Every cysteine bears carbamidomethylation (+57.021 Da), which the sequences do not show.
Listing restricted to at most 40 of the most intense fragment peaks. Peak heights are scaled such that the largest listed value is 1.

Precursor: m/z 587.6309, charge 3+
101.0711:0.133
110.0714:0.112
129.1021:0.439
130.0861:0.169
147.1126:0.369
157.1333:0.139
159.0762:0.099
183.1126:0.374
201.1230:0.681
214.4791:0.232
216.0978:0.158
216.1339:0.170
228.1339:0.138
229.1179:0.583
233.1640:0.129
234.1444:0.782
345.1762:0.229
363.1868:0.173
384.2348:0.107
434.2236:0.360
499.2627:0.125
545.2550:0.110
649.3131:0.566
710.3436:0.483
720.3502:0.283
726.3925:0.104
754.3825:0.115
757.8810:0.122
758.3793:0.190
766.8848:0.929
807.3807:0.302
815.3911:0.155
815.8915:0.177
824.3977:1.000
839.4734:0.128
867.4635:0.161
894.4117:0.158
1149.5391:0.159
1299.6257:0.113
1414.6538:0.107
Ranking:
#1 LDINRPSASSASQAESK [firm]
Elemental formula: C71H121N23O29
Theoretical neutral mass: 1759.8701 Da
Matched intensity: 87%
Stretches of unproven order: N4-R5, P6-A8, S12-Q13
Fragment matches:
824.3977,y16++
766.8848,y15++
234.1444,y2+
201.1230,a2+
229.1179,b2+
649.3131,y6+
710.3436,y14++
129.1021,y1-H2O+
147.1126,y1+
434.2236,y4+
807.3807,y8+
720.3502,y7+
345.1762,y3-H2O+
758.3793,y15-H2O++ M+1
815.8915,y16-NH3++
363.1868,y3+
216.1339,y2-H2O+
130.0861,y1-NH3+
867.4635,b8+
1149.5391,y12+
894.4117,y9+
216.0978,internal-SQ
815.3911,y16-H2O++
228.1339,internal-IN
101.0711,immonium Q
839.4734,a8+
499.2627,internal-DINR
757.8810,y15-H2O++
545.2550,y5-NH3+
384.2348,internal-INR
159.0762,internal-SA

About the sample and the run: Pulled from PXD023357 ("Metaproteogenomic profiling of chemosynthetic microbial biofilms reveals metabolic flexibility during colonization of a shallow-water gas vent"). Proteins were digested with trypsin.